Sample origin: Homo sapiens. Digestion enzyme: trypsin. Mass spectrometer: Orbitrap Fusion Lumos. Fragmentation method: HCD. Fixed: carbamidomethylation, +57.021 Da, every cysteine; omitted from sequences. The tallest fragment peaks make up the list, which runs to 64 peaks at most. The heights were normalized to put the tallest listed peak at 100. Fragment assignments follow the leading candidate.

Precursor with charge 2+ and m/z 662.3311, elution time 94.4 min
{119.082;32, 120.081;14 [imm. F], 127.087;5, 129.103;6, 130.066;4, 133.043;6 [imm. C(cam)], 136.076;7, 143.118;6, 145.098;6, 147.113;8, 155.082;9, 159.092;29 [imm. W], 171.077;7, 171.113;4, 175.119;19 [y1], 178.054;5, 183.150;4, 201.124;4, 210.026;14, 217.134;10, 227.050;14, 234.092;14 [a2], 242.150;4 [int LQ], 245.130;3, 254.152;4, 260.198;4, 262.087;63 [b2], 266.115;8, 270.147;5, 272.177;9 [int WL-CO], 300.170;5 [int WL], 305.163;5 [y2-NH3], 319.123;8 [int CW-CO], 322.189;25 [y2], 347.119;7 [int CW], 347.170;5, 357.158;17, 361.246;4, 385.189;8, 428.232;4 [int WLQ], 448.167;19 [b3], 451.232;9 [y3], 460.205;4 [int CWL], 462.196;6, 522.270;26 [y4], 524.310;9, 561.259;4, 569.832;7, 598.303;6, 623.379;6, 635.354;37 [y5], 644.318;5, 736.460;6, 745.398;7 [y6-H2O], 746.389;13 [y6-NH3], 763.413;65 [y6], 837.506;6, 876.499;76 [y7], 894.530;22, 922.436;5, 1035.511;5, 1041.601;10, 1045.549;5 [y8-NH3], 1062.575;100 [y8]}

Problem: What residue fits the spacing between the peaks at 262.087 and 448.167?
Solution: The two peaks differ by 186.080; this matches tryptophan (W), residue mass 186.079.

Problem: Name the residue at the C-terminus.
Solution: Arginine (R).

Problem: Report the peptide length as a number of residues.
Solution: It has 10 residues.

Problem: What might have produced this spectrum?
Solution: TCWLQLAEFR (confidence 99%)

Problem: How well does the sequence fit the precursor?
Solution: Calc. m/z 662.3293, error +2.6 ppm.